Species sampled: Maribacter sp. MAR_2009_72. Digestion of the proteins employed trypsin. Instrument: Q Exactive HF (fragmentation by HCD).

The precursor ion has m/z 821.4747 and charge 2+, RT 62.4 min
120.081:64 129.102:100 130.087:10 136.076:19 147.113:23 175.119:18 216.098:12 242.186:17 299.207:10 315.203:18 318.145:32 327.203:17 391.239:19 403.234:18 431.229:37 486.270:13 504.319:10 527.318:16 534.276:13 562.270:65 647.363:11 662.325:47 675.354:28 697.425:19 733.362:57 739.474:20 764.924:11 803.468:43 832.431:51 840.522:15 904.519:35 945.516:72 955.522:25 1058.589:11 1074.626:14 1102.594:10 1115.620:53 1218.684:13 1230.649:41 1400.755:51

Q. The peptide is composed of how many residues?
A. Residues: 16.

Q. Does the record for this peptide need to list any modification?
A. No.

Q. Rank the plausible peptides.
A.
1. LKGLDGILVAPGFGER [90%]

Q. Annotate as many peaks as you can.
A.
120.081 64 immonium F
129.102 100 ?
130.087 10 ?
136.076 19 ?
147.113 23 ?
175.119 18 y1
216.098 12 ?
242.186 17 b2
299.207 10 b3
315.203 18 ?
318.145 32 ?
327.203 17 ?
391.239 19 ?
403.234 18 ?
431.229 37 ?
486.270 13 ?
504.319 10 ?
527.318 16 b5
534.276 13 ?
562.270 65 ?
647.363 11 ?
662.325 47 y6
675.354 28 ?
697.425 19 b7
733.362 57 y7
739.474 20 ?
764.924 11 y15(2+)
803.468 43 ?
832.431 51 y8
840.522 15 ?
904.519 35 ?
945.516 72 y9
955.522 25 ?
1058.589 11 y10
1074.626 14 ?
1102.594 10 ?
1115.620 53 y11
1218.684 13 ?
1230.649 41 y12
1400.755 51 y14

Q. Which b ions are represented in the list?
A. b2, b3, b5 and b7.